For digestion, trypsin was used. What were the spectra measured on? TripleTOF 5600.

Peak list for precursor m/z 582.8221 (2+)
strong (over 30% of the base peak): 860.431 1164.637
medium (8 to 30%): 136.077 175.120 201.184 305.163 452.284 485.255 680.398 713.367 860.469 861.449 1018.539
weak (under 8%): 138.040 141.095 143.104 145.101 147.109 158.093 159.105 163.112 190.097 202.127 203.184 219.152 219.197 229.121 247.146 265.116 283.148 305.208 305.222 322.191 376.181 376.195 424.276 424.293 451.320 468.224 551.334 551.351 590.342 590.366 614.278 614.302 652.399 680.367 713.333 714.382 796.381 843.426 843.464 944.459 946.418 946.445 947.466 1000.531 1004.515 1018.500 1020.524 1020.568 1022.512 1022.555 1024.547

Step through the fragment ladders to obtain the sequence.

The 2+ precursor at m/z 582.8221 corresponds to a neutral mass of 1163.630 Da.

We read the y series from the C-terminus, starting from water plus a proton (19.018):
y1 175.120: +156.102 = R
y ion 376.195: +201.075 = a mass that would fit N + S
y ion 614.302: +238.107 = a mass that would fit H + T
y ion 713.367: +99.065 = V
Step from the last y ion to MH+: 451.27 = F with the terminal +304.21

b-ion series, N-terminus onward, starting at 1.007 (a proton):
b1 452.284: +451.277 = F with the terminal +304.21
b2 551.351: +99.067 = V
b3 652.399: +101.048 = T

b 652.399 plus y 376.195 differs from the neutral mass plus two protons by 137.05 = H

Sequence with mass gaps: [+304.2054]-FVTH[gap 201.075]R.

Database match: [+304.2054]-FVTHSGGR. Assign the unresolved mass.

SGG accounts for the 201.075 gap (calc. 201.075).
The peptide's calculated mass is 1163.635 Da.

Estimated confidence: 98%
Fragment assignments:
* 158.093 = y1-NH3
* 175.120 = y1
* 376.195 = y4
* 452.284 = b1
* 551.351 = b2
* 614.302 = y6
* 652.399 = b3
* 713.367 = y7